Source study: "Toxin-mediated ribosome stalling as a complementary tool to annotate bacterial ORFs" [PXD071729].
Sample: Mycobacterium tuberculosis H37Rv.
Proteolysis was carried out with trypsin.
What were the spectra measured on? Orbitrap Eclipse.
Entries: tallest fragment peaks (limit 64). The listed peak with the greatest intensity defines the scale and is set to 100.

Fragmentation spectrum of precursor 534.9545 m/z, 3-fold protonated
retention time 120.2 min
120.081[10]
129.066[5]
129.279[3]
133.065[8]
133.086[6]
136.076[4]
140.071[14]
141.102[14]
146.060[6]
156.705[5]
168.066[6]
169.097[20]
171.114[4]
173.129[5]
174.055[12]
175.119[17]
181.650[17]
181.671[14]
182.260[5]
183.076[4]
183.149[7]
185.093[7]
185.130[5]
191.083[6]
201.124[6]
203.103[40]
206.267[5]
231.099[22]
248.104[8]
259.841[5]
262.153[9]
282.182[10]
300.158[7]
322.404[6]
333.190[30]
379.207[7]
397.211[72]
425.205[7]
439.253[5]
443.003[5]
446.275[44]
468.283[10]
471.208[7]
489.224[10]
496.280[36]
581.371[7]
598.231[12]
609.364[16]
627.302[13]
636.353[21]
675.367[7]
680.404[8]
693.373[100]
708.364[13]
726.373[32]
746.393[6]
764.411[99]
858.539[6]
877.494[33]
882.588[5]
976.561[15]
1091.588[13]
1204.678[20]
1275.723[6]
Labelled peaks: 175.119 y1, 262.153 y2, 333.190 y3, 446.275 y4, 636.353 y5, 693.373 y6, 764.411 y7, 877.494 y8, 439.253 y8++, 976.561 y9, 1091.588 y10, 1204.678 y11, 1275.723 y12, 231.099 b2, 627.302 b6, 726.373 b7, 675.367 y6-H2O, 746.393 y7-H2O, 708.364 b7-H2O, 203.103 a2, 300.158 a3, 129.066 int(AG), 141.102 int(PA-CO), 169.097 int(PA), 185.130 int(AL), 248.104 int(GW[Trp->Kynurenin]), 282.182 int(PAL), 397.211 int(PALD), 496.280 int(PALDV), 609.364 int(PALDVL)
Ranked matches:
1. TEPALDVLAGW[Trp->Kynurenin]LASR (90%)
Modified residues: oxidation to kynurenine on W11 | Elemental formula: C71H115N19O23 | Intensity explained: 75% | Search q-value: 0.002 | Protein: OXPP cycle protein OpcA (opcA, O06813) | Neutral mass: 1601.842 Da | Order not fixed by the main ion series: T1-E2